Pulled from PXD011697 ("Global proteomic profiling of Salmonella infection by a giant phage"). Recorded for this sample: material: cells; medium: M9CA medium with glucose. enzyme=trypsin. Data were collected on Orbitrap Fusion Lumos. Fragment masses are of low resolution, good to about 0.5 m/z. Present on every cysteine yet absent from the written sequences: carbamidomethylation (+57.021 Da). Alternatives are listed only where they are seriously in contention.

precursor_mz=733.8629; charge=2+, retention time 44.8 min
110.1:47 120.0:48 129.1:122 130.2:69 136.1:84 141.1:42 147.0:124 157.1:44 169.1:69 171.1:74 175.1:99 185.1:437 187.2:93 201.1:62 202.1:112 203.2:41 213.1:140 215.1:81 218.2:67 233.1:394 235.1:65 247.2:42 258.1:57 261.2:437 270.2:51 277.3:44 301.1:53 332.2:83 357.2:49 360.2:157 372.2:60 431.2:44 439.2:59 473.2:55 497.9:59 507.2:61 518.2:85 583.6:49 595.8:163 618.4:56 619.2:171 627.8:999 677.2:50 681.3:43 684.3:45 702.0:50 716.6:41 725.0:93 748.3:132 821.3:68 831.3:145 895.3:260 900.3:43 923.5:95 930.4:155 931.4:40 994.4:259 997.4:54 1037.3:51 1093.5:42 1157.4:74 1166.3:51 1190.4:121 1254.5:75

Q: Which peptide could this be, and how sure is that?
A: {"IVPYVM[Oxidation]ETGENAK": "near certain, 99%"}

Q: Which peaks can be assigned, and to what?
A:
147.0,y1
218.2,y2
332.2,y3
518.2,y5
619.2,y6
748.3,y7
895.3,y8
994.4,y9
1157.4,y10
1254.5,y11
627.8,y11++
213.1,b2
473.2,b4
129.1,y1-H2O
201.1,y2-NH3
301.1,y6-H2O++
831.3,b7-NH3
185.1,a2
725.0,prec-H2O++
136.1,imm(Y)

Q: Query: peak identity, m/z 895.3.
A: The ion at m/z 895.3 is y8, corresponding to the last 8 residues (METGENAK), charge 1+.

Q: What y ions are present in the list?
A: y1, y2, y3, y5, y6, y7, y8, y9, y10 and y11.

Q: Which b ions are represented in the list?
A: b2 and b4.

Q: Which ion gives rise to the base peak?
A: The peak at m/z 627.8 is the ion y11++, which here means the last 11 residues (PYVMETGENAK), charge 2+.